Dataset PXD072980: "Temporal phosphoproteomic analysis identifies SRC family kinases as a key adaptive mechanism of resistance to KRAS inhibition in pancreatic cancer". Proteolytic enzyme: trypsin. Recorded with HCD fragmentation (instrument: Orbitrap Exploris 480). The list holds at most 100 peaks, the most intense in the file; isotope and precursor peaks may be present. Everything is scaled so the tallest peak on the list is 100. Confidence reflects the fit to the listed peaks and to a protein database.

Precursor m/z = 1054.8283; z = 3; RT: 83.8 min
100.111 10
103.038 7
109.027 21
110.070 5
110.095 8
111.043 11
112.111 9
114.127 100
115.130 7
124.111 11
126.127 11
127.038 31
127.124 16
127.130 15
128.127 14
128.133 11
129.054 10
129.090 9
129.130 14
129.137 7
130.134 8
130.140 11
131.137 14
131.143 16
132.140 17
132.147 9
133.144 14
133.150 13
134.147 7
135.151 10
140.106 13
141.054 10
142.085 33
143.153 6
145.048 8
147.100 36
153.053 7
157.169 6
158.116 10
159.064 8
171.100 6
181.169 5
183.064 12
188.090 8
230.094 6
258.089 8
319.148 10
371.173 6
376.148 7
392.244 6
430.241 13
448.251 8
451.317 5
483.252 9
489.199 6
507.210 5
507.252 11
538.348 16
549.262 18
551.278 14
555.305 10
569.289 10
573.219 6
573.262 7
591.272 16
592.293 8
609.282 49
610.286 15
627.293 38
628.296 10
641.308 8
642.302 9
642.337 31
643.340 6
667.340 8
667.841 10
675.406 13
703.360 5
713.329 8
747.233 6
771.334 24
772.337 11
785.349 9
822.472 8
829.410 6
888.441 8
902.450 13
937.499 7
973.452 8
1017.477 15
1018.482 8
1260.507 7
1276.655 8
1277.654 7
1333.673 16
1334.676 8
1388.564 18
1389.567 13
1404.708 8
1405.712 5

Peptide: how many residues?
It has 21 residues.

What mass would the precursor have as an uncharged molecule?
The m/z less the proton mass (1.00728), all multiplied by 3, is 3161.463 Da.

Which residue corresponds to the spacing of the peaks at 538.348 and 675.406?
The step is 137.058; histidine (H) has residue mass 137.059 and matches it.

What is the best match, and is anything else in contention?
[TMTpro]-SYSPYDY[Phospho]QPC[Carbamidomethyl]LAGPNQDFHSK[TMTpro]
Conf.: 0.90

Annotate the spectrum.
H immonium: 110.070
tag reporter: 126.127
tag reporter: 127.124
tag reporter: 127.130
tag reporter: 128.127
tag reporter: 128.133
tag reporter: 129.130
tag reporter: 129.137
tag reporter: 130.134
tag reporter: 130.140
tag reporter: 131.137
tag reporter: 131.143
tag reporter: 132.140
tag reporter: 132.147
tag reporter: 133.144
tag reporter: 133.150
tag reporter: 134.147
tag reporter: 135.151
int(PC[Carbamidomethyl]L): 371.173
int(PYD): 376.148
b1: 392.244
y1: 451.317
y2: 538.348
b2: 555.305
b3: 642.337
b3 isotope: 643.340
y9²⁺: 667.340
y9²⁺ isotope: 667.841
y3: 675.406
int(PYDY[Phospho]Q): 747.233
y4: 822.472
b5: 902.450
y5: 937.499
b6: 1017.477
b6 isotope: 1018.482
b7: 1260.507
y8: 1276.655
y8 isotope: 1277.654
y9: 1333.673
y9 isotope: 1334.676
b8: 1388.564
b8 isotope: 1389.567
y10: 1404.708
y10 isotope: 1405.712

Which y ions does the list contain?
y1, y2, y3, y4, y5, y8, y9 and y10.